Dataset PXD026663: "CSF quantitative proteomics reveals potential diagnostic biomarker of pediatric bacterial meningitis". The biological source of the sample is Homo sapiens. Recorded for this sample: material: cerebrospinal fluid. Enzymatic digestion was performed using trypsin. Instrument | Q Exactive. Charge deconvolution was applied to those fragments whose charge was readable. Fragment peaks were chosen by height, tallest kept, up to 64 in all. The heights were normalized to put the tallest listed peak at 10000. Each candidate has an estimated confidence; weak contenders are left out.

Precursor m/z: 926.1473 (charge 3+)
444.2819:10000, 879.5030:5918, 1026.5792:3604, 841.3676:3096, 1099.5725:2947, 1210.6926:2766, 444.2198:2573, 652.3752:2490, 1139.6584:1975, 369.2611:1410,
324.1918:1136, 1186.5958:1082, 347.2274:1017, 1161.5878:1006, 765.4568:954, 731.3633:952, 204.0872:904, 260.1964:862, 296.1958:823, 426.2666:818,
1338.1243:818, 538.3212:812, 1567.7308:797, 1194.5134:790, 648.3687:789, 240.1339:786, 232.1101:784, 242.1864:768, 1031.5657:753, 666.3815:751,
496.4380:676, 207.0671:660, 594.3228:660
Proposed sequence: LVRPADINFLAC[Carbamidomethyl]VM[Oxidation]EC[Carbamidomethyl]EGKLPSLK, good, 90%
Modifications: carbamidomethylation on C12, oxidation on M14 and carbamidomethylation on C16
Calculated monoisotopic mass: 2775.4122 Da
Bond coverage: 11 of 23
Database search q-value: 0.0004
Organism: Homo sapiens
Observed mass: 2775.420 Da
Assignments: 444.2819: y4 | 879.5030: b8 | 1026.5792: b9 | 1210.6926: b11 | 652.3752: b6 | 1139.6584: b10 | 369.2611: b3 | 347.2274: y3 | 765.4568: b7 | 260.1964: y2 | 426.2666: y4-H2O | 242.1864: y2-H2O | 1031.5657: y9